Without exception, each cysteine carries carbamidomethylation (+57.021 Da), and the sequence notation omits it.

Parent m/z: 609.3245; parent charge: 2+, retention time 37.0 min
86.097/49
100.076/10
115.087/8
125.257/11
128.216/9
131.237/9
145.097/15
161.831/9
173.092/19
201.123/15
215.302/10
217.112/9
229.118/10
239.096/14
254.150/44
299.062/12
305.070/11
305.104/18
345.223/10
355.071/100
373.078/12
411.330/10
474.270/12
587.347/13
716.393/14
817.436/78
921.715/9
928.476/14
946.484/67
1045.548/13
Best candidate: ATVETELEGLR (99%)
Molecular formula: C51H88N14O20
Explained intensity: 59%
Bonds covered: 7 of 10
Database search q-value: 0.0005
Protein match: Nucleoprotein TPR/MLP1 domain-containing protein (SMACR_00642, A0A8S8ZY40)
Position in protein: 1510-1520
Stretches of unproven order: A1-T2, G9-R11
Labelled peaks: y3 = 345.223, y4 = 474.270, y5 = 587.347, y6 = 716.393, y7 = 817.436, y8 = 946.484, y9 = 1045.548, b2 = 173.092, y8-H2O = 928.476, b3-H2O = 254.150, a2 = 145.097, int(TV) = 201.123, int(VE) = 229.118, immonium L/I = 86.097

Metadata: Sample origin: Sordaria macrospora. Conditions of this sample: genotype: wild type; medium: SWG medium. Digestion: trypsin. Instrument: Q Exactive HF; fragmentation: HCD.